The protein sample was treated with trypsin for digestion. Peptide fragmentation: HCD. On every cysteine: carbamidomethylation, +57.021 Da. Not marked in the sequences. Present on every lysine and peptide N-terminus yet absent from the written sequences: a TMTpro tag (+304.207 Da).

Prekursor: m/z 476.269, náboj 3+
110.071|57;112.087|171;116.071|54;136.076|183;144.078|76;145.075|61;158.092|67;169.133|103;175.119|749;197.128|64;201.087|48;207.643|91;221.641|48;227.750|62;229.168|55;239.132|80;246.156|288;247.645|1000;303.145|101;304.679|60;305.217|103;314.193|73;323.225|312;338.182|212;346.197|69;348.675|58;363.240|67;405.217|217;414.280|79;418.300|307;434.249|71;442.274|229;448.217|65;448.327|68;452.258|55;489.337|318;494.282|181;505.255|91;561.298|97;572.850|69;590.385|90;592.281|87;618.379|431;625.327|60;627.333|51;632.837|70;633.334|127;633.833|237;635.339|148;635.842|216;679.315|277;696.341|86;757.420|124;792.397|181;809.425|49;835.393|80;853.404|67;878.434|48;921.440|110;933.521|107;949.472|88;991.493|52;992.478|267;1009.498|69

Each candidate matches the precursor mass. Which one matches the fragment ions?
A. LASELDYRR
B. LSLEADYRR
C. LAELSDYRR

C; LAELSDYRR. b and y ions matched to peaks: 8 for A, 7 for B and 13 for C.

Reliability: 99%
Assigned peaks: 112.09 -> imm R-NH3, 136.08 -> imm Y, 158.09 -> y1-NH3, 175.12 -> y1, 201.09 -> int AE, 239.13 -> y3-NH3²⁺, 247.65 -> y3²⁺, 314.19 -> y2-NH3, 348.68 -> y5²⁺, 405.22 -> y6²⁺, 418.30 -> b1, 489.34 -> b2, 494.28 -> y3, 505.26 -> y8²⁺, 590.39 -> a3, 592.28 -> y4-NH3, 618.38 -> b3, 679.32 -> y5-NH3, 696.34 -> y5, 792.40 -> y6-NH3, 809.43 -> y6, 921.44 -> y7-NH3, 933.52 -> b6, 991.49 -> y8-H2O, 992.48 -> y8-NH3, 1009.50 -> y8